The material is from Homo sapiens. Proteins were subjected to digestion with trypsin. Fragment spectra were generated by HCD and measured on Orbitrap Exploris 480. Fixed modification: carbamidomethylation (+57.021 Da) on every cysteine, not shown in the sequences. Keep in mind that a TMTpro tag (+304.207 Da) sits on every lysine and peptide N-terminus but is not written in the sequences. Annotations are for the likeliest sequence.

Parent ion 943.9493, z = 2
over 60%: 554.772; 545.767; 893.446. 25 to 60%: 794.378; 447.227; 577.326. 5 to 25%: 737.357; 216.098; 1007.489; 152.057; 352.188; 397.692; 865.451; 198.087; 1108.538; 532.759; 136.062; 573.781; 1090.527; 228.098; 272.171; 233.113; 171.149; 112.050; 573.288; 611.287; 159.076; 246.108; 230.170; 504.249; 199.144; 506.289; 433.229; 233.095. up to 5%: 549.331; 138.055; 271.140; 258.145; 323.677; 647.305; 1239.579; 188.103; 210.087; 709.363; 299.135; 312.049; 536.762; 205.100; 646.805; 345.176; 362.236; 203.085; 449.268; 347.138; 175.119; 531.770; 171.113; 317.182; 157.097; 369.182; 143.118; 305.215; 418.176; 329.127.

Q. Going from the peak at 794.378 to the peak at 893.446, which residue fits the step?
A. The interval measures 99.068 and matches valine (V), residue mass 99.068.

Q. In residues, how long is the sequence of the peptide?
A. Length: 17 residues.

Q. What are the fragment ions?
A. 233.113 = y2 | 362.236 = b1 | 449.268 = b2 | 506.289 = b3 | 577.326 = b4 | 737.357 = b5 | 794.378 = b6 | 893.446 = b7 | 1007.489 = b8 | 1108.538 = b9 | 1239.579 = b10 | 1090.527 = b9-H2O | 549.331 = a4 | 709.363 = a5 | 865.451 = a7 | 198.087 = int SGA-H2O | 216.098 = int SGA | 228.098 = int ASS-H2O | 246.108 = int ASS | 258.145 = int SAV | 271.140 = int GVN | 329.127 = int NTM-H2O | 345.176 = int SSAV | 347.138 = int NTM | 418.176 = int NTMA | 305.215 = cleaved tag

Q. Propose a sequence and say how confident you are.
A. GSGACGVNTMASSAVVD
Chance of being right: 0.99
Other possibilities: n/a